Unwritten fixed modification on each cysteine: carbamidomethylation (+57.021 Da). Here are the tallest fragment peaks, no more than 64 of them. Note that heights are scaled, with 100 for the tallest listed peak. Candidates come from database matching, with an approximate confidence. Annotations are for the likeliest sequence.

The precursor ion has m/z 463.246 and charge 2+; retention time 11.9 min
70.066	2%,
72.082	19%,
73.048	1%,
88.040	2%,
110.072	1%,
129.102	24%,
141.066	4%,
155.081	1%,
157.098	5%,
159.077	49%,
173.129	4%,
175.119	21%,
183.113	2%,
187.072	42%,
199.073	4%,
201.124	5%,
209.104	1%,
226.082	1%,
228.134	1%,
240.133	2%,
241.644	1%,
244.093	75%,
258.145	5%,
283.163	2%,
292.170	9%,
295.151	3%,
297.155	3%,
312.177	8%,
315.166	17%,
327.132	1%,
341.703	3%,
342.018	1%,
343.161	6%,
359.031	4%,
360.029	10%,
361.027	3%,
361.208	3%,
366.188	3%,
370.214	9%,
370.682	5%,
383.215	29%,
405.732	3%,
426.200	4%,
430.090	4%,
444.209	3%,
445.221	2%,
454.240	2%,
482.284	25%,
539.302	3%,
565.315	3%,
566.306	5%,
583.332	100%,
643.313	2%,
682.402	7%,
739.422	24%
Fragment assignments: Imm-V = 72.082, a1+ = 88.040, Imm-H = 110.072, GV-CO internal = 129.102, GV internal = 157.098, a2+ = 159.077, VT-CO internal = 173.129, y1+ = 175.119, VT-H2O internal = 183.113, b2+ = 187.072, VT internal = 201.124, AH internal = 209.104, b3-H2O+ = 226.082, AGV internal = 228.134, GVT-H2O internal = 240.133, y4++ = 241.644, b3+ = 244.093, GVT internal = 258.145, y5-H2O++ = 283.163, y5++ = 292.170, y2-NH3+ = 295.151, y2+ = 312.177, a4+ = 315.166, y6++ = 341.703, b4+ = 343.161, y7-H2O++ = 361.208, y3-NH3+ = 366.188, y7++ = 370.214, y3+ = 383.215, y8++ = 405.732, b5-H2O+ = 426.200, b5+ = 444.209, prec-H2O++ = 454.240, y4+ = 482.284, y5-NH3+ = 566.306, y5+ = 583.332, y6+ = 682.402, y7+ = 739.422
Ranked matches:
1. DAGVTVAHR	99%
Chemical formula: C38H64N14O13 | Share of listed intensity explained: 91% | Bonds covered: 8 of 8 | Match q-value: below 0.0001 | Protein: Uncharacterized protein (FRAAL6767, Q0RAZ8) | Protein positions: 56-64 | Measured neutral mass: 924.477 Da

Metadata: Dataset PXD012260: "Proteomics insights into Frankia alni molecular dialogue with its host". The sample was obtained from Frankia alni ACN14a. Sample details: strain: ACN14a. Digestion protease: trypsin. Instrument | Q Exactive.